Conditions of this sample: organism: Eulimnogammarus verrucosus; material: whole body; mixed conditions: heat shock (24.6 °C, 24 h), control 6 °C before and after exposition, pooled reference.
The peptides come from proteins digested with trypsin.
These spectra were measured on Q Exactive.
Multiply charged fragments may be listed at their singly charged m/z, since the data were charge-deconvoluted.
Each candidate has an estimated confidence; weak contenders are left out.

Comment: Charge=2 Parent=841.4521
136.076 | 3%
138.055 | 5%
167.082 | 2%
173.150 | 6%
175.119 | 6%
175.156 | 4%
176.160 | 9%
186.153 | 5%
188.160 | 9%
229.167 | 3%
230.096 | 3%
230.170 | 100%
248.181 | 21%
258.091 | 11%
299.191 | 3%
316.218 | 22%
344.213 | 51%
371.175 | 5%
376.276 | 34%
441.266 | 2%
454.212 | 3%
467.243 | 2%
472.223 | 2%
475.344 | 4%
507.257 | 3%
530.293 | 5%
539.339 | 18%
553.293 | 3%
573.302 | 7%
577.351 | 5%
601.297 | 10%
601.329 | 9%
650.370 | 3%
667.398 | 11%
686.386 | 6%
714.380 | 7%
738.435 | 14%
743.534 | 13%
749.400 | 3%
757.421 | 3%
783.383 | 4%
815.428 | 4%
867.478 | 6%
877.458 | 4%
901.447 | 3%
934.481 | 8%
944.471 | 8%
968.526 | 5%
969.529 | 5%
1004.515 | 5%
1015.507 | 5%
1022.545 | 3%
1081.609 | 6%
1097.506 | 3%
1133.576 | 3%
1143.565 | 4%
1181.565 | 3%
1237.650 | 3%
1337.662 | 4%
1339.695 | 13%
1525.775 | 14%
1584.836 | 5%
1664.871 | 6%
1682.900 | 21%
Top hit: (+229.16)-NPC(+57.02)LTEAQYK(+229.16)
Match confidence: almost certain
Formula: C68[13C]8H122N16[15N]2O22S; Calculated monoisotopic mass: 1680.8911 Da; Neutral mass: 1680.890 Da; Peptide ends: one end was not made by the enzyme; Residues the ladder does not order: none
Peak labels:
376.276: y1
539.339: y2
667.398: y3
738.435: y4
867.478: y5
968.526: y6
1081.609: y7
344.213: b1
441.266: b2
601.297: b3
714.380: b4
815.428: b5
944.471: b6
1015.507: b7
1143.565: b8
650.370: y3-NH3
316.218: a1
573.302: a3
686.386: a4
371.175: internal PC(+57.02)L
472.223: internal PC(+57.02)LT
136.076: imm(Y)
230.170: tag ion
969.529: y6 M+1